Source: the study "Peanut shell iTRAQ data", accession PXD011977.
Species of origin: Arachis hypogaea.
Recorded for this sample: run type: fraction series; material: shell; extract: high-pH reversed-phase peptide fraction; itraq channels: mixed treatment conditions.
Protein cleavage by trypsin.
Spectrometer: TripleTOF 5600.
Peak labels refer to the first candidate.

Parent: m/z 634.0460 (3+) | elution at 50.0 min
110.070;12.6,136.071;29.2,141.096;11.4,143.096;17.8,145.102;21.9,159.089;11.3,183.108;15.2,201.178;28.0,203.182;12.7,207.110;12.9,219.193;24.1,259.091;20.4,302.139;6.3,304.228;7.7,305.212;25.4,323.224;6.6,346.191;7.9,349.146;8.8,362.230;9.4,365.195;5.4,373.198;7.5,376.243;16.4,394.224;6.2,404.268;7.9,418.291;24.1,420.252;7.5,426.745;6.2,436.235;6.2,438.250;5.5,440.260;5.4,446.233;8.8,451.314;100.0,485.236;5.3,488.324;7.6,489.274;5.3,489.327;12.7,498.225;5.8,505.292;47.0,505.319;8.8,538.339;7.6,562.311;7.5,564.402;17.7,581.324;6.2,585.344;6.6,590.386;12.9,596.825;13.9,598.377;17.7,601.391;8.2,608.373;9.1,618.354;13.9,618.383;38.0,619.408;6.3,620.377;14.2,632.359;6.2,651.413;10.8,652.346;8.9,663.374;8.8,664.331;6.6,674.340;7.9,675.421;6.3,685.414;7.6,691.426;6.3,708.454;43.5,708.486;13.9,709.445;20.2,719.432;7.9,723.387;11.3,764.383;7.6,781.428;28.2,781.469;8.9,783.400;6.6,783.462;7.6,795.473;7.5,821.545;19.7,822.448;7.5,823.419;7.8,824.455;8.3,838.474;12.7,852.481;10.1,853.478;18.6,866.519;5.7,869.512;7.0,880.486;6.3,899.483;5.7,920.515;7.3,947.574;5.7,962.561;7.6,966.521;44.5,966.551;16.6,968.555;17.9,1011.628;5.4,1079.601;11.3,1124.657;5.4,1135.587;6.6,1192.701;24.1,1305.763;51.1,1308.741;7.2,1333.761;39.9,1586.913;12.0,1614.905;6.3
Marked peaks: 451.314 is y1; 564.402 is y2; 708.454 is y4; 821.545 is y5; 376.243 is b1; 505.292 is b2; 618.383 is b3; 781.428 is b4; 852.481 is b5; 966.521 is b6; 1079.601 is b7; 1192.701 is b8; 691.426 is y4-NH3; 590.386 is a3; 305.212 is whole tag
Putative peptide: [iTRAQ8plex]-AEIYANLLGSLK[iTRAQ8plex] (confidence 99%)
Mods: an iTRAQ 8-plex tag on the N-terminus and an iTRAQ 8-plex tag on K12
Chemical formula: C73[13C]14H146N20[15N]2O24
Calculated mass: 1899.1291 Da
Precursor error: -6.8 ppm
Bonds covered: 10 of 11
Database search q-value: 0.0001
Protein: Large ribosomal subunit protein uL10c (Ahy_A01g001343, A0A445ENA6)
Protein's organism: Arachis hypogaea
Precursor neutral mass: 1899.116 Da